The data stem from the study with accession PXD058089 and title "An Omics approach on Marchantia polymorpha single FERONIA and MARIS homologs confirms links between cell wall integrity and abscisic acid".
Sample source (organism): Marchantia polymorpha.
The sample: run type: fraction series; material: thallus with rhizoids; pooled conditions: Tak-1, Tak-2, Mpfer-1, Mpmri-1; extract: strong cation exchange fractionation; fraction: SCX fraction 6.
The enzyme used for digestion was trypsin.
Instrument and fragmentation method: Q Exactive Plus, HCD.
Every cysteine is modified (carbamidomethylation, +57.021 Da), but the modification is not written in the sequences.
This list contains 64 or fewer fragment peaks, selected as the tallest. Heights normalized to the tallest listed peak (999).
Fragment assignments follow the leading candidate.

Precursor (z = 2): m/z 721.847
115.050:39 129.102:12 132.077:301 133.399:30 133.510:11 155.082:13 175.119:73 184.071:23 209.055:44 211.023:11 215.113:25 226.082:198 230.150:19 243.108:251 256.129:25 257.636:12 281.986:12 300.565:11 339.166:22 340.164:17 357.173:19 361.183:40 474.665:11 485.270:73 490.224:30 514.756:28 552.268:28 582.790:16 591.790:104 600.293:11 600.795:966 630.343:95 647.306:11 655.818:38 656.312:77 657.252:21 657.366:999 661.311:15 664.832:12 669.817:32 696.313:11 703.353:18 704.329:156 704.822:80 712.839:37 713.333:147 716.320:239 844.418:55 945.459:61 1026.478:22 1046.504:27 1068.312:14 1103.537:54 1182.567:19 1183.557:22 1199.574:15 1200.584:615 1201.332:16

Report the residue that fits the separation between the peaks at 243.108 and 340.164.
It works out to 97.056, which fits proline (P) (residue mass 97.053).

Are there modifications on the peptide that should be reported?
Nope.

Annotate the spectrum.
175.119 y1, 361.183 y3, 490.224 y4, 716.320 y6, 844.418 y7, 945.459 y8, 1046.504 y9, 1103.537 y10, 552.268 y10++, 1200.584 y11, 600.795 y11++, 664.832 y12++, 243.108 b2, 340.164 b3, 514.756 y9-H2O++, 1182.567 y11-H2O, 1183.557 y11-NH3, 591.790 y11-H2O++, 655.818 y12-H2O++, 656.312 y12-NH3++, 226.082 b2-NH3, 215.113 a2, 712.839 precursor-H2O++, 713.333 precursor-NH3++, 155.082 int(PG), 230.150 int(TK), 256.129 int(PGT), 357.173 int(PGTT), 485.270 int(PGTTK)

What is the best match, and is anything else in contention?
NQPGTTKPEEGER
How sure: 99%

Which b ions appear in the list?
b2 and b3.

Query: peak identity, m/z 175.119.
The annotation at m/z 175.119 is y1, which stands for the last residue (R), charge 1+.

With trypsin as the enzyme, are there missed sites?
None were missed.